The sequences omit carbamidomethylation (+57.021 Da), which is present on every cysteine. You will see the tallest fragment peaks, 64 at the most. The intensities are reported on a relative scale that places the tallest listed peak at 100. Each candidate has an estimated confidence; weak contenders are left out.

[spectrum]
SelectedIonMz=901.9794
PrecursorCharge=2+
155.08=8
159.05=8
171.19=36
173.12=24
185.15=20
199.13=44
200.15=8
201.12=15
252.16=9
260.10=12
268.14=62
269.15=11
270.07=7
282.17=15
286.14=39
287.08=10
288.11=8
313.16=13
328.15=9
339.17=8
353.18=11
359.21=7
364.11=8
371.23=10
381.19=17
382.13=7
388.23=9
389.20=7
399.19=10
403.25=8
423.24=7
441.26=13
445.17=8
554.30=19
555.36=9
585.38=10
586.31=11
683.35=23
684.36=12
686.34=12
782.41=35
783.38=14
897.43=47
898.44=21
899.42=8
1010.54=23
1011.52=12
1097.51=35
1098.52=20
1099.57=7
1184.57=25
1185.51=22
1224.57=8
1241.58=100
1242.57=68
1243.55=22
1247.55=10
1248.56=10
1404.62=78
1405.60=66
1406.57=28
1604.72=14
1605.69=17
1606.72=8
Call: VVSIYGSSIDVELQQR[Label:13C(6)15N(4)], probability 0.99
Chemical formula: C72[13C]6H129N17[15N]4O27
Calculated monoisotopic mass: 1801.9449 Da
Matched intensity: 72%
Observed mass: 1801.944 Da
Order not fixed by the main ion series: none
Assignments: 185.15 is y1 +R[Label:13C(6)15N(4)]; 313.16 is y2 +Q; 441.26 is y3 +Q; 554.30 is y4 +L; 683.35 is y5 +E; 782.41 is y6 +V; 897.43 is y7 +D; 1010.54 is y8 +I; 1097.51 is y9 +S; 1184.57 is y10 +S; 1241.58 is y11 +G; 1404.62 is y12 +Y; 1604.72 is y14 +SI; 199.13 is b2 +VV; 286.14 is b3 +S; 399.19 is b4 +I; 423.24 is y3-18; 1224.57 is y11-17; 268.14 is b3-18; 381.19 is b4-18; 171.19 is a2; 371.23 is a4; 555.36 is y4 M+1; 684.36 is y5 M+1; 783.38 is y6 M+1; 898.44 is y7 M+1; 1011.52 is y8 M+1; 1098.52 is y9 M+1; 1185.51 is y10 M+1; 1242.57 is y11 M+1; 1405.60 is y12 M+1

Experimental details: The specimen is from Homo sapiens. Instrument | Orbitrap Fusion. Fragment masses are of low resolution, good to about 0.5 m/z.